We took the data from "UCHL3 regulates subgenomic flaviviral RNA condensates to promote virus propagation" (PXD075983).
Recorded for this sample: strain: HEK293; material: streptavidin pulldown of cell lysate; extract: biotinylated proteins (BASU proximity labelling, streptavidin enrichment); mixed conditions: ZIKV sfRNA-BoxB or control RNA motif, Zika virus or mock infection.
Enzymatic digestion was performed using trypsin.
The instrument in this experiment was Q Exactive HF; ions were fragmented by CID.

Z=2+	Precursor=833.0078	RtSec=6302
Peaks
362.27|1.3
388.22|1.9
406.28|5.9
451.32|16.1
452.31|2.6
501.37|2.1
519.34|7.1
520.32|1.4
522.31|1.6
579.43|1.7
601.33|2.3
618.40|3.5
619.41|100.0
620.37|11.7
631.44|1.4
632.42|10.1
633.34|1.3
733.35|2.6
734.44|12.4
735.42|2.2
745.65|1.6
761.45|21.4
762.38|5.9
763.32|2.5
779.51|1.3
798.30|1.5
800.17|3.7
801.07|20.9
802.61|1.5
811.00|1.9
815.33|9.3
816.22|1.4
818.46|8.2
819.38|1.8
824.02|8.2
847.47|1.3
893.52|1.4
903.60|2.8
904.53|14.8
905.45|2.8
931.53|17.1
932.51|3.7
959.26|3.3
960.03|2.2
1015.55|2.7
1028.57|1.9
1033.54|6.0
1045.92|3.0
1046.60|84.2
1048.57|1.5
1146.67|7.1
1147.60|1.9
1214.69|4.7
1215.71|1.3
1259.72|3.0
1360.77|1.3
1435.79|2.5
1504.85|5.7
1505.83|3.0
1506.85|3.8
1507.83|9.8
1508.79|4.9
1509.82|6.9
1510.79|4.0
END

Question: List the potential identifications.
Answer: (tmtpro)-TILEGIDPAK(tmtpro)
Certainty: firm, 99%

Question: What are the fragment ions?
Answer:
* 451.32 = y1
* 619.41 = y3
* 734.44 = y4
* 904.53 = y6
* 1146.67 = y8
* 1259.72 = y9
* 519.34 = b2
* 632.42 = b3
* 761.45 = b4
* 1046.60 = b7
* 1214.69 = b9
* 1015.55 = y7-H2O
* 1028.57 = b7-H2O
* 824.02 = prec-H2O^2
* 1215.71 = b9 iso1

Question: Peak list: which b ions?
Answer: b2, b3, b4, b7 and b9.

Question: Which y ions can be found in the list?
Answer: y1, y3, y4, y6, y8 and y9.